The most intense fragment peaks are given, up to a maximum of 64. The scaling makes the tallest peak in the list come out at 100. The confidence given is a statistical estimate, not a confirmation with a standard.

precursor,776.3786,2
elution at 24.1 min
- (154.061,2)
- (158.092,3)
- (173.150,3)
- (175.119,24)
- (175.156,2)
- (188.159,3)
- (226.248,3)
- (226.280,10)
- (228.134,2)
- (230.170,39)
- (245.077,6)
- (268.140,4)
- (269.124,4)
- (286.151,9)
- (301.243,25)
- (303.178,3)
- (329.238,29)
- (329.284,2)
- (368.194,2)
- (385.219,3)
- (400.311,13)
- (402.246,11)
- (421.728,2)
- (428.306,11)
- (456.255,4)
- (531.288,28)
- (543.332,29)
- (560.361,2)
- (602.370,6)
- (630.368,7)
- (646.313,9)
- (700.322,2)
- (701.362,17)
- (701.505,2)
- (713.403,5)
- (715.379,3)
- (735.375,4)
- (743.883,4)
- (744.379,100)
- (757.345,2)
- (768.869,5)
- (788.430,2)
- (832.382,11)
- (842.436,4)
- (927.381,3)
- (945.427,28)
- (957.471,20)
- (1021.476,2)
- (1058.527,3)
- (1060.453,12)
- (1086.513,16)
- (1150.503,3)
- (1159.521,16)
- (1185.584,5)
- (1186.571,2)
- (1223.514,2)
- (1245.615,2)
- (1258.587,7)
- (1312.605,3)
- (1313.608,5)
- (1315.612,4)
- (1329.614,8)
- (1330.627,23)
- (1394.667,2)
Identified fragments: y1-NH3 158.09, y1 175.12, intact tag 230.17, y2-NH3 286.15, a1 301.24, y2 303.18, b1 329.24, y3-NH3 385.22, a2 400.31, y3 402.25, b2 428.31, y4 531.29, b3 543.33, a4 602.37, b4 630.37, y5 646.31, b5-CH4SO 713.40, precursor-CH4SO^2 744.38, y6-H2O 757.35, y8-CH4SO 945.43, b7-CH4SO 957.47, b7 1021.48, y9-CH4SO 1060.45, b8-CH4SO 1086.51, b8 1150.50, y10-CH4SO 1159.52, b9-CH4SO 1185.58, y10 1223.51
Putative peptide: [TMT6plex]-VVDSM[Oxidation]EDEVQR
Confidence in the match: 99%
Other contenders: n/a
Mods: a TMT 6/10/11-plex tag on the N-terminus and oxidation on M5 | Molecular formula: C60[13C]4H107N16[15N]O25S | Matched intensity: 73% | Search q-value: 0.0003 | From protein: Phenylalanine--tRNA ligase alpha subunit (FARSA, Q9Y285) | Species: Homo sapiens | Measured neutral mass: 1550.743 Da | Residues whose order the peaks leave open: M5-E6

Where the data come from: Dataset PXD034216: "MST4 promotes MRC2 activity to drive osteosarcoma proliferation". Organism of origin: Homo sapiens. Experimental condition: strain: SaOS-2; material: osteosarcoma cells; tmt mix: MST4 overexpression and empty vector control, three replicates each. Digest: trypsin. The instrument was Orbitrap Fusion, and the fragmentation method was HCD.